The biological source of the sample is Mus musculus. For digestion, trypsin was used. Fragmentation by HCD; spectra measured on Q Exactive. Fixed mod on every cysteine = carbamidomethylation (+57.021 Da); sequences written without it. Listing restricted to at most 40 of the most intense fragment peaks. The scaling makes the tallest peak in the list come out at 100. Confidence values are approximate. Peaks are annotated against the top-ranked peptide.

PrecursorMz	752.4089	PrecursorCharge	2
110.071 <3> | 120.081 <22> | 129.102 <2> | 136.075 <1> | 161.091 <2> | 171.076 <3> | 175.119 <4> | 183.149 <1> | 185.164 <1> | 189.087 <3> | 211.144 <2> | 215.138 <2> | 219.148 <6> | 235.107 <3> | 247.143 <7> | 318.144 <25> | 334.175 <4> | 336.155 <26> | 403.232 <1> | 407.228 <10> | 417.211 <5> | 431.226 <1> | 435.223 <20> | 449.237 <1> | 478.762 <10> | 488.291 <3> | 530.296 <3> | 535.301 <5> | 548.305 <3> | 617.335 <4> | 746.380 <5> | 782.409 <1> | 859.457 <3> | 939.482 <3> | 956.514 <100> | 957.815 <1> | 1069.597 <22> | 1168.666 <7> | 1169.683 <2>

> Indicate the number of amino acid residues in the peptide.
Peptide length = 12 residues.

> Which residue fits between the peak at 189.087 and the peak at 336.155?
Observed difference: 147.068. Matching residue: phenylalanine (F). Residue mass: 147.068.

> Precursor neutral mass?
1502.803 Da, calculated as (m/z − 1.00728) × 2.

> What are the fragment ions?
120.081 -> imm F | 161.091 -> a(2) | 171.076 -> b(2)-H2O | 175.119 -> y(1) | 183.149 -> internal LP-CO | 189.087 -> b(2) | 211.144 -> internal LP | 219.148 -> internal FV-CO | 235.107 -> internal SF | 247.143 -> internal FV | 318.144 -> b(3)-H2O | 334.175 -> internal SFV | 336.155 -> b(3) | 407.228 -> a(4) | 417.211 -> b(4)-H2O | 435.223 -> b(4) | 478.762 -> y(7) 2+ | 488.291 -> y(3) | 530.296 -> b(5)-H2O | 535.301 -> y(8) 2+ | 548.305 -> b(5) | 617.335 -> y(4) | 746.380 -> y(5) | 859.457 -> y(6) | 939.482 -> y(7)-NH3 | 956.514 -> y(7) | 1069.597 -> y(8) | 1168.666 -> y(9)

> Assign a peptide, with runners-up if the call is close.
* TSFVLPLEEAK(gg)R: 99%

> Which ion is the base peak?
mz=956.514; ion=y(7); description=the last 7 residues (PLEEAKR), charge 1+

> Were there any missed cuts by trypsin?
No, none.

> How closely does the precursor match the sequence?
Taking 752.4119 as the calculated m/z, the error equals -4.0 ppm.

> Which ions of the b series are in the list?
b2, b3, b4 and b5.